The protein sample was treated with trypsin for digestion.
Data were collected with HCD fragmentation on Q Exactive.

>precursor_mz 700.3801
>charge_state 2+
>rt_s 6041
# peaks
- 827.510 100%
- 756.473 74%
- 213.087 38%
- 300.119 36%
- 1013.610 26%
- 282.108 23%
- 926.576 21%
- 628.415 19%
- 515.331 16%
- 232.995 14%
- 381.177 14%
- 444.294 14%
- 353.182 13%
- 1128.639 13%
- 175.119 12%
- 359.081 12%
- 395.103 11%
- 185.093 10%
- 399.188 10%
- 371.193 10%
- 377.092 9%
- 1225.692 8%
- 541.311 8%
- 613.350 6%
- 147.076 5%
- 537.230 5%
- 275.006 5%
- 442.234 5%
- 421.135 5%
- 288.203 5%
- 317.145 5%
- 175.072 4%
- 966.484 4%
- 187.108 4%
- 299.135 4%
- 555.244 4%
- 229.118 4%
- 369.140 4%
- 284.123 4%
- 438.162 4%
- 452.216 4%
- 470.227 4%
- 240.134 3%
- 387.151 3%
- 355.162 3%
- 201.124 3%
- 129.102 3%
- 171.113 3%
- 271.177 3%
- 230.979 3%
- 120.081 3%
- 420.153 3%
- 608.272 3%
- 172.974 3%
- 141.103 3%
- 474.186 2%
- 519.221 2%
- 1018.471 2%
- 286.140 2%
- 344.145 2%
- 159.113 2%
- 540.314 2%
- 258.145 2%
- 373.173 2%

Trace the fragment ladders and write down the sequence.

Precursor neutral mass is 1398.746 Da (m/z 700.3801, charge state 2+).

y ions in order from the C-terminus, measured from water plus a proton (19.018):
y1 175.119: +156.101 = R
y2 288.203: +113.084 = L/I
y(n) 444.294: +156.091 = perhaps R, or G + V (order unknown)
y(n) 515.331: +71.037 = A
y(n) 628.415: +113.084 = L/I
y(n) 756.473: +128.058 = perhaps Q, or A + G (order unknown)
y(n) 827.510: +71.037 = A
y(n) 926.576: +99.066 = V
y(n) 1013.610: +87.034 = S
y(n) 1128.639: +115.029 = possibly D
y(n) 1225.692: +97.053 = P
Subtract the last y ion from the whole peptide (MH+): 174.06 = possibly S + S

The b-ion series, read from the N-terminus, with a start of 1.007 (one proton):
b2 175.072: +174.065 = possibly S + S
b4 387.151: +212.079 = perhaps D + P (order unknown)
b5 474.186: +87.035 = S

Reading, N- to C-terminus: [174.065]P[115.029]SVA[128.058]LA[156.091]LR (unresolved stretches are given as masses). L = Leu or Ile.

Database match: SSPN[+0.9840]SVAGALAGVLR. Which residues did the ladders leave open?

- SS: calculated 174.064, observed 174.065
- N[+0.9840]: calculated 115.027, observed 115.029
- GA: calculated 128.059, observed 128.058
- GV: calculated 156.090, observed 156.091
The whole peptide comes to 1398.747 Da, against 1398.746 measured.

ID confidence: near certain
Peak assignments: 147.076 a2; 159.113 int. SV-28; 171.113 int. VA; 175.072 b2; 175.119 y1; 185.093 int. SP; 187.108 int. SV; 213.087 int. PN[+0.9840]; 240.134 int. SVA-18; 258.145 int. SVA; 271.177 y2-17; 282.108 int. SPN[+0.9840]-18; 288.203 y2; 300.119 int. SPN[+0.9840]; 369.140 b4-18; 373.173 int. N[+0.9840]SVA; 387.151 b4; 399.188 int. PN[+0.9840]SV; 444.294 y4; 470.227 int. PN[+0.9840]SVA; 474.186 b5; 515.331 y5; 555.244 b6-18; 613.350 y13^2+; 628.415 y6; 756.473 y8; 827.510 y9; 926.576 y10; 1013.610 y11; 1128.639 y12; 1225.692 y13